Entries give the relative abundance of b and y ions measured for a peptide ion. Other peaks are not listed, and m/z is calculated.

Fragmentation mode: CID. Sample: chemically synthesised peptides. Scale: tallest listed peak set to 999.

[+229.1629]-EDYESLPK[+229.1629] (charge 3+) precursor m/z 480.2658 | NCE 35
293.710 50 y3++
359.213 50 b1
376.276 170 y1
401.747 90 y5++
473.328 999 y2
474.240 360 b2
540.792 20 y7++
586.413 40 y3
637.303 100 b3
673.445 40 y4
766.346 20 b4
802.487 40 y5
853.378 20 b5
966.462 70 b6

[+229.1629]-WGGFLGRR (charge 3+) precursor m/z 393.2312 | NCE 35
166.114 20 y2++
175.119 490 y1
194.624 40 y3++
251.166 330 y4++
324.701 140 y5++
331.220 20 y2
353.211 70 y6++
381.722 330 y7++
388.242 210 y3
416.250 40 b1
473.271 80 b2
501.326 230 y4
502.287 999 b7++
530.292 669 b3
648.394 10 y5
677.361 759 b4
762.437 10 y7
790.445 60 b5
847.466 40 b6

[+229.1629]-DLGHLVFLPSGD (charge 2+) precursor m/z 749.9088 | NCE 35
278.098 27 y3
345.197 40 b1
375.151 746 y4
432.761 266 b6++
458.281 40 b2
488.235 213 y5
492.761 80 y9++
506.295 506 b7++
515.303 27 b3
521.272 13 y10++
562.837 213 b8++
611.363 80 b9++
635.304 160 y6
652.362 146 b4
654.879 213 b10++
683.390 639 b11++
734.372 133 y7
765.446 120 b5
847.456 53 y8
864.514 360 b6
984.515 40 y9
1011.582 293 b7
1041.536 27 y10
1124.667 999 b8
1154.620 27 y11

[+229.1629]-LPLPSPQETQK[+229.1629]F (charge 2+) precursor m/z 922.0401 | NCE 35
343.254 370 b1
440.307 80 b2
505.279 10 y6++
523.344 100 y2
553.391 500 b3
597.322 20 y8++
645.848 360 y9++
650.444 30 b4
651.403 80 y3
702.390 50 y10++
737.476 140 b5
750.917 340 y11++
752.450 190 y4
834.529 30 b6
839.501 500 b11++
881.493 150 y5
962.587 30 b7
1009.552 20 y6
1091.630 80 b8
1106.604 340 y7
1192.677 20 b9
1193.636 70 y8
1290.689 749 y9
1320.736 30 b10
1403.773 30 y10
1500.826 999 y11

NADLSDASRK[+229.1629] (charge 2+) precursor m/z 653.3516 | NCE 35
301.114 30 b3
376.276 80 y1
403.240 30 y5++
414.198 10 b4
446.756 20 y6++
503.298 999 y7++
532.377 10 y2
560.812 140 y8++
596.330 50 y9++
616.257 20 b6
619.409 10 y3
690.446 60 y4
805.473 20 y5
892.505 50 y6
930.428 20 b9
1005.589 10 y7
1120.616 20 y8

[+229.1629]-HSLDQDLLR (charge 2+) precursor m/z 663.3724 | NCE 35
288.203 39 y2
367.229 158 b1
401.287 683 y3
405.719 26 b5++
454.261 118 b2
463.232 447 b6++
480.261 13 y8++
516.314 26 y4
519.775 118 b7++
567.345 118 b3
576.317 13 b8++
644.373 999 y5
682.372 986 b4
759.400 79 y6
810.431 39 b5
872.484 92 y7
925.458 815 b6
959.516 368 y8
1038.542 118 b7
1151.626 197 b8

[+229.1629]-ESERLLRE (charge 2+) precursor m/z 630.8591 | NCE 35
359.213 70 b1
417.246 10 y3
446.245 20 b2
451.756 100 y7++
479.282 40 b6++
530.330 40 y4
557.333 999 b7++
575.287 120 b3
686.431 70 y5
731.389 30 b4
844.473 10 b5
902.505 70 y7
957.557 40 b6

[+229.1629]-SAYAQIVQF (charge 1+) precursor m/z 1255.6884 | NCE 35
388.239 40 b2
551.303 140 b3
622.340 180 b4
750.398 729 b5
863.482 929 b6
962.551 999 b7
1090.609 739 b8

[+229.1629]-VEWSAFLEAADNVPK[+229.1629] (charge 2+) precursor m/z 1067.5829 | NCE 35
329.239 30 b1
376.276 70 y1
458.281 160 b2
472.274 40 y7++
473.328 999 y2
572.397 70 y3
644.361 110 b3
686.440 340 y4
731.393 170 b4
801.467 120 y5
802.430 270 b5
872.504 130 y6
943.541 210 y7
949.498 470 b6
1072.584 20 y8
1185.668 120 y9
1191.625 340 b8
1262.662 210 b9
1332.736 120 y10
1333.699 210 b10
1403.773 70 y11
1448.726 400 b11
1490.805 90 y12
1562.769 160 b12
1661.837 400 b13
1676.885 60 y13
1805.927 40 y14

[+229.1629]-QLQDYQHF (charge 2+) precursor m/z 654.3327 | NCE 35
303.145 280 y2
358.229 50 b1
431.204 10 y3
471.313 50 b2
571.793 779 b7++
594.267 210 y4
599.371 90 b3
709.294 20 y5
714.398 629 b4
877.462 210 b5
950.437 30 y7
1005.520 999 b6

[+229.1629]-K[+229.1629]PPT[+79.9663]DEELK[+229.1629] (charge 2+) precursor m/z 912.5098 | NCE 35
376.276 100 y1
489.360 90 y2
570.773 20 y7++
587.428 999 b1
618.402 50 y3
619.299 20 y8++
668.333 20 b7++
684.481 20 b2
724.876 330 b8++
747.445 310 y4
781.534 10 b3
862.472 659 y5
962.548 10 b4
1043.486 30 y6
1077.575 110 b5
1140.539 220 y7
1206.617 20 b6
1237.591 460 y8
1335.660 40 b7
1448.744 30 b8

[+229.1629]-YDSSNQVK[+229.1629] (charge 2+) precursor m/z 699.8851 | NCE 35
359.226 10 y4++
376.276 480 y1
393.234 150 b1
475.344 150 y2
508.260 889 b2
595.292 100 b3
603.403 100 y3
682.325 350 b4
717.446 130 y4
796.367 120 b5
804.478 140 y5
891.510 999 y6
924.426 320 b6
1006.537 320 y7
1023.494 420 b7

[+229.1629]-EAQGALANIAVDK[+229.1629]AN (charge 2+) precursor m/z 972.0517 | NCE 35
359.213 140 b1
430.250 140 b2
558.308 260 b3
561.356 60 y3
615.330 200 b4
629.372 20 y10++
676.383 30 y4
686.367 360 b5
757.430 270 y13++
775.451 30 y5
799.451 80 b6
846.488 20 y6
870.488 80 b7
906.025 999 b14++
959.572 260 y7
984.531 290 b8
1073.615 70 y8
1097.615 10 b9
1144.652 20 y9
1168.652 30 b10
1257.736 230 y10
1328.774 90 y11
1382.748 30 b12
1385.795 260 y12
1513.854 80 y13
1584.891 120 y14

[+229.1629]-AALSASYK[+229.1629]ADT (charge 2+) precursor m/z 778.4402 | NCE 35
301.207 60 b1
372.244 70 b2
413.729 20 y5++
457.245 30 y6++
485.328 80 b3
572.361 60 b4
592.822 20 y9++
625.879 180 b8++
643.398 80 b5
661.398 150 b9++
663.387 60 y4
718.911 999 b10++
730.430 170 b6
826.451 60 y5
893.493 40 b7
913.483 70 y6
984.520 90 y7
1071.552 120 y8
1184.636 50 y9
1255.673 40 y10